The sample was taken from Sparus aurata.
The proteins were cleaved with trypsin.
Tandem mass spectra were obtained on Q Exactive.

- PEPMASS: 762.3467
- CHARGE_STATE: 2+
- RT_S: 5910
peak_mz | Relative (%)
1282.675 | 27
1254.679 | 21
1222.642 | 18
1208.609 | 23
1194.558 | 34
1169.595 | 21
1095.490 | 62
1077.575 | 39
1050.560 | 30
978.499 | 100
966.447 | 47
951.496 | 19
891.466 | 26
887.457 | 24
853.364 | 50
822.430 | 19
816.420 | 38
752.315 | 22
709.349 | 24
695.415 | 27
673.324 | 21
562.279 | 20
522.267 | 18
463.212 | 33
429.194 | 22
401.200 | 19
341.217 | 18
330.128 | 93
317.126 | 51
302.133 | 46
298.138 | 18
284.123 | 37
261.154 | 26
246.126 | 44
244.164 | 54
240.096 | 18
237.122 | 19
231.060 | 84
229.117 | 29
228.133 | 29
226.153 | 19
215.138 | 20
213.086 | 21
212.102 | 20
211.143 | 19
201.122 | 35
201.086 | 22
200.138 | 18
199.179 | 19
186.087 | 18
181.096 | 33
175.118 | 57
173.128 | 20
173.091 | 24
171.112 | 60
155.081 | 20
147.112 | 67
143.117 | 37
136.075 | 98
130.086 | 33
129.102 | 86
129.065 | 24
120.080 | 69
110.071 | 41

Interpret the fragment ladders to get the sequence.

The precursor's neutral mass is 1522.679 Da, given m/z 762.3467 and charge 2+.

The y ions, taken from the C-terminus, build up from water plus a proton (19.018):
y1 147.112: +128.094 = K
y2 261.154: +114.042 = N
y4 522.267: +261.113 = a gap that fits F + N (order open)
y6 752.315: +230.048 = tentatively D + D
y7 853.364: +101.049 = T
y8 966.447: +113.083 = L/I
y9 1095.490: +129.043 = E
y10 1194.558: +99.068 = V
Gap from the last y ion to MH+: 329.13 = a gap of unknown composition

b series, read from the N-terminus, starting from a proton (1.007):
b2 231.060: +230.053 = tentatively D + D
b3 330.128: +99.068 = V
b4 429.194: +99.066 = V

Partial sequence: [gap 230.053]VVELT[gap 230.048][gap 261.113]NK. L = Leu or Ile.

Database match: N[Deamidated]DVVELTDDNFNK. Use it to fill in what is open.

N[Deamidated]D weighs 230.054, for the gap of 230.053.
DD weighs 230.054, for the gap of 230.048.
NF weighs 261.111, for the gap of 261.113.
Calculated mass 1522.679 Da; observed 1522.679 Da.

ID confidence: almost certain, 98%
Peak labels: b3 330.128; y1-H2O 129.102; b2 231.060; F immonium 120.080; y1 147.112; y9 1095.490; y7 853.364; y8 966.447; a3 302.133; y10 1194.558; y1-NH3 130.086; y2 261.154; b4 429.194; y6 752.315; a4 401.200; y4 522.267